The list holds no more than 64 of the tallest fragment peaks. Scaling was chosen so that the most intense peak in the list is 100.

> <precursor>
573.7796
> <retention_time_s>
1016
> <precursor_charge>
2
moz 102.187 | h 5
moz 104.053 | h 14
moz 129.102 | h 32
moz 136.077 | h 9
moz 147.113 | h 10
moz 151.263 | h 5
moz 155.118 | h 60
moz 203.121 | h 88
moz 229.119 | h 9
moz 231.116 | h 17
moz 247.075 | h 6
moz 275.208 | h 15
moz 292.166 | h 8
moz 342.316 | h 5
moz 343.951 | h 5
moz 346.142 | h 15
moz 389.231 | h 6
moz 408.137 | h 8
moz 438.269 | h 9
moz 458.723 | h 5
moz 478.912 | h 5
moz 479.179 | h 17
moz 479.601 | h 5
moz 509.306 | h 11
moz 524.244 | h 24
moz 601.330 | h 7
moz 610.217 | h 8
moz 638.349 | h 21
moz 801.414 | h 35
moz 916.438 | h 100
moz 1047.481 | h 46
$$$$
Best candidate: VMDYEAYKK [confident]
Elemental formula: C52H79N11O16S
Calculated monoisotopic mass: 1145.5427 Da
Matched intensity: 80%
Cleavages seen: 8 of 8
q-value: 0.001
Precursor neutral mass: 1145.545 Da
Interpreted peaks:
imm M	104.053
y1-18	129.102
imm Y	136.077
y1	147.113
a2	203.121
b2	231.116
int. MD	247.075
y2	275.208
int. YK	292.166
b3	346.142
int. DYE	408.137
y3	438.269
y7^2+	458.723
int. DYEA	479.179
y4	509.306
y8^2+	524.244
y5	638.349
y6	801.414
y7	916.438
y8	1047.481

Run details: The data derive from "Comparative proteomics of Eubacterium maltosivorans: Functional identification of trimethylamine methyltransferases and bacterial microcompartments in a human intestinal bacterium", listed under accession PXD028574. The sample was prepared from Eubacterium maltosivorans. The digestion used trypsin. Spectra from Orbitrap Exploris 480, fragmentation method HCD.